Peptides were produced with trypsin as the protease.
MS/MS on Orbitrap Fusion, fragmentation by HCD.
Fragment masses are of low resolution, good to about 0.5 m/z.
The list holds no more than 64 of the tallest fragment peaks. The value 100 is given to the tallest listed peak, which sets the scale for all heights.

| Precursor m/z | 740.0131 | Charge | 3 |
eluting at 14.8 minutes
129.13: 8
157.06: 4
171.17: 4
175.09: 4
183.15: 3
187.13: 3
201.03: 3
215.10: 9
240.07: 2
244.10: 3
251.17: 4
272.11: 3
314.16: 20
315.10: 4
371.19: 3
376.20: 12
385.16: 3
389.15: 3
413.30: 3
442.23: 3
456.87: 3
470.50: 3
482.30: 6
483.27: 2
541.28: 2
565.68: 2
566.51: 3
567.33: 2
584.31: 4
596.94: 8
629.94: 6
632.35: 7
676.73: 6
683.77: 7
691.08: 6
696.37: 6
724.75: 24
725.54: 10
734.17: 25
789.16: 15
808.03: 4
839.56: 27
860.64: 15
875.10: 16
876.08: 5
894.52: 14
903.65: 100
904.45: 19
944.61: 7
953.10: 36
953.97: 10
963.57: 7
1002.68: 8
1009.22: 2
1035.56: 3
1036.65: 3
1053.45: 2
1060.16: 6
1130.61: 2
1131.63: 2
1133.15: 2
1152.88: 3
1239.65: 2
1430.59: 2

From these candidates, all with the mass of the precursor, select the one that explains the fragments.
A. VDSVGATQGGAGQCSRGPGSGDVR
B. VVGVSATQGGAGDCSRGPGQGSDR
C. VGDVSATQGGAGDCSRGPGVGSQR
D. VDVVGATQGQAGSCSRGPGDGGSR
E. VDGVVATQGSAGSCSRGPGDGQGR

It's D: VDVVGATQGQAGSCSRGPGDGGSR. b and y ions that find a matching peak: 6 for A, 3 for B, 8 for C, 18 for D and 13 for E.

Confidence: 99%
Ion assignments:
- y1-H2O, 157.06
- y1, 175.09
- a2, 187.13
- b2, 215.10
- y2-H2O, 244.10
- b3, 314.16
- y4, 376.20
- b4, 413.30
- b6, 541.28
- y13 2+, 596.94
- y14 2+, 632.35
- y15 2+, 696.37
- y16 2+, 724.75
- parent-H2O 3+, 734.17
- y17 2+, 789.16
- y18 2+, 839.56
- y19 2+, 875.10
- y20-H2O 2+, 894.52
- y20 2+, 903.65
- y21 2+, 953.10
- y22 2+, 1002.68
- y23 2+, 1060.16
- y16-H2O, 1430.59